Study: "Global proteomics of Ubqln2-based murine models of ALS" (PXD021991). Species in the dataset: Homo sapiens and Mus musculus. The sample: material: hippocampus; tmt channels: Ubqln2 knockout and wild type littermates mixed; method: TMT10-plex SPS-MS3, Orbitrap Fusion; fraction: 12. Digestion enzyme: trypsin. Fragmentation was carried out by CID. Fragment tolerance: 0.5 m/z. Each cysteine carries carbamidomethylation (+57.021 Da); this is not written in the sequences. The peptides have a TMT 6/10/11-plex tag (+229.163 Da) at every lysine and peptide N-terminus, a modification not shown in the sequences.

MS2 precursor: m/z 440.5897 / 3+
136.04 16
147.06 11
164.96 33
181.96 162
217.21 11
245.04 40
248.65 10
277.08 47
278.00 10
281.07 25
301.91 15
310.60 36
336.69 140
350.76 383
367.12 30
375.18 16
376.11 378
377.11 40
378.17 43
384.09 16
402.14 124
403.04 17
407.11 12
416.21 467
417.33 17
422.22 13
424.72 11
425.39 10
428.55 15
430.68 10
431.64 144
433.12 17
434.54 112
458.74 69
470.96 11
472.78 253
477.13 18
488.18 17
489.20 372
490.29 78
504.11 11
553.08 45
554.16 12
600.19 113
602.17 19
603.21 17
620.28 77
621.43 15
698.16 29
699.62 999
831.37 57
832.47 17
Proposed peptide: HEGFMLK
Confidence: high, 99%
Modifications: only the fixed ones
Elemental formula: C55[13C]8H100N12[15N]2O14S
Error: -0.0 ppm
Intensity explained: 53%
Backbone bonds with an ion: 5 of 6
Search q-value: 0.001
Residues whose order the peaks leave open: E2-G3
Peak labels: y2(2+) at 245.04, b3(2+) at 277.08, y3(2+) at 310.60, b4(2+) at 350.76, b1 at 367.12, y1 at 376.11, y1 isotope at 377.11, b5(2+) at 416.21, precursor-H2O(3+) at 434.54, b6(2+) at 472.78, y2 at 489.20, y2 isotope at 490.29, b3 at 553.08, b3 isotope at 554.16, y3 at 620.28, y3 isotope at 621.43, b5 at 831.37, b5 isotope at 832.47